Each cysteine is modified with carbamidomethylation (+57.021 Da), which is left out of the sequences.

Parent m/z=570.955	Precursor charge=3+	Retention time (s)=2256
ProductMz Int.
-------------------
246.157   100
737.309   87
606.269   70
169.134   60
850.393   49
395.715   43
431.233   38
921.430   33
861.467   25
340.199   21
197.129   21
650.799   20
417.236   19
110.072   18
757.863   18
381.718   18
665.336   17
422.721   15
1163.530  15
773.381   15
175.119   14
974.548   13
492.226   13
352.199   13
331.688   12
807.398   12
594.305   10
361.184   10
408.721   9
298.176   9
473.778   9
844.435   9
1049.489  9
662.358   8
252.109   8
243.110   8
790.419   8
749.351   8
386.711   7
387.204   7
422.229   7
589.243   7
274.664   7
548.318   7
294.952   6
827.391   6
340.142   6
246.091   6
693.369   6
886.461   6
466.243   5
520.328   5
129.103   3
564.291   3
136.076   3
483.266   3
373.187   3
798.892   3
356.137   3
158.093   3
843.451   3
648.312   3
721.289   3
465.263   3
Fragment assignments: [(110.072, "Imm-H"), (158.093, "y1-NH3"), (169.134, "a2"), (175.119, "y1"), (197.129, "b2"), (243.110, "int(NQ)"), (246.091, "int(MN)"), (246.157, "y2"), (252.109, "int(HN)"), (274.664, "b5^2+"), (298.176, "b3"), (331.688, "b6^2+"), (352.199, "int(TLH)"), (361.184, "y3"), (386.711, "b7-H2O^2+"), (387.204, "b7-NH3^2+"), (395.715, "b7^2+"), (422.229, "b8-H2O^2+"), (422.721, "b8-NH3^2+"), (431.233, "b8^2+"), (466.243, "int(TLHN)"), (492.226, "y4"), (520.328, "a5"), (548.318, "b5"), (589.243, "y5-NH3"), (606.269, "y5"), (650.799, "y11^2+"), (662.358, "b6"), (737.309, "y6"), (749.351, "y13-NH3^2+"), (757.863, "y13^2+"), (790.419, "b7"), (798.892, "y14-NH3^2+"), (807.398, "y14^2+"), (843.451, "b8-H2O"), (844.435, "b8-NH3"), (850.393, "y7"), (861.467, "b8"), (921.430, "y8"), (974.548, "b9"), (1049.489, "y9"), (1163.530, "y10")]
Call: PVTLHNQALMNMDAR
Assignment confidence: 99%
Mods: none
Elemental formula: C71H119N23O22S2
Theoretical neutral mass: 1709.8341 Da
Neutral mass: 1709.843 Da
Order taken from the database: none

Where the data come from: The material is from Homo sapiens. The data were collected using HCD fragmentation.